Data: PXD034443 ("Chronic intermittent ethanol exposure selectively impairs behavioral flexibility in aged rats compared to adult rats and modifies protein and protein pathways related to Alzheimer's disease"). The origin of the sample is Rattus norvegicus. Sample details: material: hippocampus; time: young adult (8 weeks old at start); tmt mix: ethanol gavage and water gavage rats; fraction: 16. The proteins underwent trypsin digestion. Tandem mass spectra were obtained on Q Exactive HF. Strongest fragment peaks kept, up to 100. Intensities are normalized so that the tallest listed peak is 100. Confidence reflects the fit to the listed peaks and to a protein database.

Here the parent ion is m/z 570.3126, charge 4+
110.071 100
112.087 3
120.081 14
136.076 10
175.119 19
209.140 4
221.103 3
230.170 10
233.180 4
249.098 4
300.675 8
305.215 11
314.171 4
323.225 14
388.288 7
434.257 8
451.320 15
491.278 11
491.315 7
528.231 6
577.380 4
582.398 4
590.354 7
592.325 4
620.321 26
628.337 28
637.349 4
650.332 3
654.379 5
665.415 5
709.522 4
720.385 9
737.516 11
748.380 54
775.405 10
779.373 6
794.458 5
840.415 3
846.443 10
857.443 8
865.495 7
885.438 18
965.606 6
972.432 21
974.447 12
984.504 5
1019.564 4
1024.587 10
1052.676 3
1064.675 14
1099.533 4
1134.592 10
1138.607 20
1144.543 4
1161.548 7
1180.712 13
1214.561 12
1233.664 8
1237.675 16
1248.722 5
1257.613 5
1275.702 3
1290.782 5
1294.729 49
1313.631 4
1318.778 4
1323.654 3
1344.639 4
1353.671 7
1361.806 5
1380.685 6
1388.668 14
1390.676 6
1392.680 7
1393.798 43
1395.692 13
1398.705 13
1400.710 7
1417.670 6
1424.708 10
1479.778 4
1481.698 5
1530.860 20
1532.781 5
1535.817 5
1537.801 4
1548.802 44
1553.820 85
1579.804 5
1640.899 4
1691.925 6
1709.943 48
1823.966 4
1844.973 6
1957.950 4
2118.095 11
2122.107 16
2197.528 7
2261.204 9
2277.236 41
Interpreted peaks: 175.12 -> y1, 965.61 -> y6, 1064.68 -> y7, 590.35 -> y8++, 1294.73 -> y9, 1393.80 -> y10, 1530.86 -> y11, 1844.97 -> y14, 434.26 -> b1, 491.28 -> b2, 620.32 -> b3, 748.38 -> b4, 885.44 -> b5, 984.50 -> b6, 1099.53 -> b7, 1214.56 -> b8, 1313.63 -> b9, 1640.90 -> y12-H2O, 592.33 -> a3, 720.39 -> a4, 857.44 -> a5, 110.07 -> imm. H, 112.09 -> imm. R-NH3, 305.22 -> intact tag
Call: [TMTpro]-EGEQHVDDVSSALK[TMTpro]R
Estimated probability: 99%
Modifications: a TMTpro tag on the N-terminus and a TMTpro tag on K14; Chemical formula: C84[13C]14H162N24[15N]4O33; Residues whose order the peaks leave open: S10-K14